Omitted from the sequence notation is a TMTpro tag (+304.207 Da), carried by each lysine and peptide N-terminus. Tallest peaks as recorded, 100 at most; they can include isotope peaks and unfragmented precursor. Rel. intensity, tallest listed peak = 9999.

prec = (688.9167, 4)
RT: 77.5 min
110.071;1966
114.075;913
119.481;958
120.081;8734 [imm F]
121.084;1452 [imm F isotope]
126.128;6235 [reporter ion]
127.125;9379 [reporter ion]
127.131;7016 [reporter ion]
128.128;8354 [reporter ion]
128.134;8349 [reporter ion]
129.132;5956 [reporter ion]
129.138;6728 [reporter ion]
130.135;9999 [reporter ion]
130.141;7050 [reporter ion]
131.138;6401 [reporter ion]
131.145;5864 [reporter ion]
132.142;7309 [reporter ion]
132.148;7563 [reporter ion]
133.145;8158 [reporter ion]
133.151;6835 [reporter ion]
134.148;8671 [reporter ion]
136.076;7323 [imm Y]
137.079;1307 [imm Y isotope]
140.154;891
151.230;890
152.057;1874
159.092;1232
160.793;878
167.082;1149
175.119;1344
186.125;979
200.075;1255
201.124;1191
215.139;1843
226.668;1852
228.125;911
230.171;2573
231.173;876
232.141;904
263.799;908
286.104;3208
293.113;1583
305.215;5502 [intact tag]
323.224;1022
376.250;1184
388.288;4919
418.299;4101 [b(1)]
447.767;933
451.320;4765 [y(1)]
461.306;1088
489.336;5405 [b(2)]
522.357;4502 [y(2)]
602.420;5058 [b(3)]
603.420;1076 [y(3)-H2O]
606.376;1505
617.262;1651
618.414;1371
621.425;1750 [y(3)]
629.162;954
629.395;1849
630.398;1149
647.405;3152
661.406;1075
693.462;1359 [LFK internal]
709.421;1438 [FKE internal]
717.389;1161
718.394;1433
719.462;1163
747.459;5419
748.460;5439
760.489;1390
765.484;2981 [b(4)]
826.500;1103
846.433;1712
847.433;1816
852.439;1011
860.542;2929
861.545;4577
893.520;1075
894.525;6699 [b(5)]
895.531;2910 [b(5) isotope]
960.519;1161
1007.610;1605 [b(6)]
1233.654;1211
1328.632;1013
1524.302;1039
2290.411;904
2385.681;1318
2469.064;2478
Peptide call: IAIYELLFKEGVM(ox)VAK
Confidence: confident
Close rivals: none close
Mods: oxidation on M13
Mass error: -1.9 ppm
Share of listed intensity explained: 67%
Protein's organism: Homo sapiens

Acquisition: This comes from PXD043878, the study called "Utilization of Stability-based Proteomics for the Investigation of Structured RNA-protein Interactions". The sample comes from Homo sapiens. Digestion protease: trypsin. The instrument was Orbitrap Exploris 480, and the fragmentation method was HCD.